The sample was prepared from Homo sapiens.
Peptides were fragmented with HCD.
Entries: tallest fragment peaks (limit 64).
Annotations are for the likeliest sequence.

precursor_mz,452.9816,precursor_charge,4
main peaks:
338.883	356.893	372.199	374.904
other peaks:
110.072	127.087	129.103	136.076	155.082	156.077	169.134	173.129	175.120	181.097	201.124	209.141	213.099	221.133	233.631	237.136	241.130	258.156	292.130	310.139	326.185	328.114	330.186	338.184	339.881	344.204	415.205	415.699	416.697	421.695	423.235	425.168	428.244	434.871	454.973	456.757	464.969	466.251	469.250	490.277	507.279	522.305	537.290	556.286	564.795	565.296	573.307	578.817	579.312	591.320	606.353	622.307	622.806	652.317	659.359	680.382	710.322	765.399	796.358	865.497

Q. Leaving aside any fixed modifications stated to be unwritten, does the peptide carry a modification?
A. No, none.

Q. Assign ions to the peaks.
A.
156.077  y(1) +H
213.099  y(2) +G
326.185  y(3) +L
423.235  y(4) +P
522.305  y(5) +V
659.359  y(6) +H
330.186  y(6)++
428.244  y(8)++ +PV
456.757  y(9)++ +G
507.279  y(10)++ +T
564.795  y(11)++ +D
622.307  y(12)++ +D
415.205  y(12)+++
796.358  b(7)
310.139  PPD internal
328.114  PDD internal
425.168  PPDD internal
110.072  immonium H
622.806  y(12)++ isotope

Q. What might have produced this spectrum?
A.
1. EKNPPDDTGPVHVPLGH: 0.99

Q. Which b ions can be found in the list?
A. b7.

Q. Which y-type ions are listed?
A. y1, y2, y3, y4, y5, y6, y8, y9, y10, y11 and y12.

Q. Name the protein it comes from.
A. Fanconi anemia core complex-associated protein 24 (FAAP24, Q9BTP7), residues 2 to 18.